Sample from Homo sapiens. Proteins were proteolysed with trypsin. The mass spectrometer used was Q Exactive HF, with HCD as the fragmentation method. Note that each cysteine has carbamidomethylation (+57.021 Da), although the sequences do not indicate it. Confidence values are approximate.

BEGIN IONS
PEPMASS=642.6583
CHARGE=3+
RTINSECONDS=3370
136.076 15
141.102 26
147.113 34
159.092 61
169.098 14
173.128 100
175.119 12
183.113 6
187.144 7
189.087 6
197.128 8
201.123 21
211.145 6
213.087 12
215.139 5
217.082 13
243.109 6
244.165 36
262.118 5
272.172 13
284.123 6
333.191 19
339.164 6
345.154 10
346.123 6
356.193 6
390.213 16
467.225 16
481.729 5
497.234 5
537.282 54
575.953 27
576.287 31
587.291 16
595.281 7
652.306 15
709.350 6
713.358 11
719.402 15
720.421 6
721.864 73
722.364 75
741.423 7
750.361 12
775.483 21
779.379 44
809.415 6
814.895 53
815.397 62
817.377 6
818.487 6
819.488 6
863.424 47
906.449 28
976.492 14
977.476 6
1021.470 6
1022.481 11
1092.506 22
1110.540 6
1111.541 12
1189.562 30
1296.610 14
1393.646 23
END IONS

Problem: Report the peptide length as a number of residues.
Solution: 16 residues.

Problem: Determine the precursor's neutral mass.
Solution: The expression (m/z − 1.00728) × 3 evaluates to 1924.953 Da.

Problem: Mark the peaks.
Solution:
147.113	y1 +K
333.191	y2 +W
390.213	y3 +G
537.282	y4 +F
652.306	y5 +D
976.492	y8 +PNL
721.864	y11++ +FRY
779.379	y12++ +D
814.895	y13++ +A
863.424	y14++ +P
575.953	y14+++
201.123	b2 +SL
713.358	y11-NH3++
183.113	b2-H2O
467.225	b8-NH3++
173.128	a2
141.102	internal PA-CO
169.098	internal PA
211.145	internal LP
284.123	internal PAD
587.291	internal PADFR
750.361	internal PADFRY
136.076	imm(Y)
159.092	imm(W)
576.287	y14+++ isotope
722.364	y11++ isotope
815.397	y13++ isotope

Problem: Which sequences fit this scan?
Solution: SLPADFRYPNLDFGWK
Match confidence: 0.99
Runners-up: none in contention